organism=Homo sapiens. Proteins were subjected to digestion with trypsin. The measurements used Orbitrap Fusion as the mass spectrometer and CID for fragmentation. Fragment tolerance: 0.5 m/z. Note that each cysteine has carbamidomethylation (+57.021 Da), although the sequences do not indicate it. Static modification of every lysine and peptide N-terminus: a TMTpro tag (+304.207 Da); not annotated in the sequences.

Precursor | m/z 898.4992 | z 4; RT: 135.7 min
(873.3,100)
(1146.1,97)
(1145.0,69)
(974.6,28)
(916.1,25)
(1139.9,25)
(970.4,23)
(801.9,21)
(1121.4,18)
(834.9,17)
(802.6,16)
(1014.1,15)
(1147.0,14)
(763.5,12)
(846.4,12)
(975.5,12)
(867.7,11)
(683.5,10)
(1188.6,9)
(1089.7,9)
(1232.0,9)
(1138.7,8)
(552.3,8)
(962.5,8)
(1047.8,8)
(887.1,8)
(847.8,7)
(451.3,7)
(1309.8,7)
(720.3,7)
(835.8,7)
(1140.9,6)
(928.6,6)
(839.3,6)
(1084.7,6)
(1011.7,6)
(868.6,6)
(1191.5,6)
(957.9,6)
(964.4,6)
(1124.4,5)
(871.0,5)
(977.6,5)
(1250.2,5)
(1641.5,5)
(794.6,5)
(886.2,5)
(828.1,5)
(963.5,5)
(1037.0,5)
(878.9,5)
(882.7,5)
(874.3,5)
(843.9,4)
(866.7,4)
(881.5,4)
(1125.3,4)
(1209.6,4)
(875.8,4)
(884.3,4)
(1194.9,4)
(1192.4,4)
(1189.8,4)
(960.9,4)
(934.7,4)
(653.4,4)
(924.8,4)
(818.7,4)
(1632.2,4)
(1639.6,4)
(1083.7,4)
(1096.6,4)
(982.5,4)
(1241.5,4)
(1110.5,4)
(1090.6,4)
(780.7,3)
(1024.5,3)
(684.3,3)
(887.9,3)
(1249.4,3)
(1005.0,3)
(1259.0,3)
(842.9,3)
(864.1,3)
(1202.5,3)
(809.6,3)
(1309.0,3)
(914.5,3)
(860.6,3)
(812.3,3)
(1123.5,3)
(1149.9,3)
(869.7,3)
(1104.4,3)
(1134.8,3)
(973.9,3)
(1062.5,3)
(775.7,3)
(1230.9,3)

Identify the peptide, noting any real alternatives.
TNAENEFVTIKKDVDGAYMTK
Conf.: high
Runners-up: nothing close

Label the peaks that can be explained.
451.3 → y1
552.3 → y2
683.5 → y3
720.3 → b4
763.5 → b12(3+)
801.9 → b13(3+)
834.9 → b14(3+)
846.4 → y4
873.3 → b15(3+)
916.1 → b17(3+)
928.6 → b11(2+)
970.4 → b18(3+)
974.6 → y6
975.5 → y6 M+1
1014.1 → b19(3+)
1084.7 → y11(2+)
1089.7 → y7
1090.6 → y7 M+1
1110.5 → b7
1145.0 → b12(2+)
1188.6 → y8
1189.8 → y8 M+1
1209.6 → b8

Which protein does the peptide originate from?
Keratin, type II cytoskeletal 1 (KRT1, P04264), residues 278 to 298.

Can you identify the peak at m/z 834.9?
Ion b14(3+) is the peak at m/z 834.9: the first 14 residues (TNAENEFVTIKKDV), charge 3+.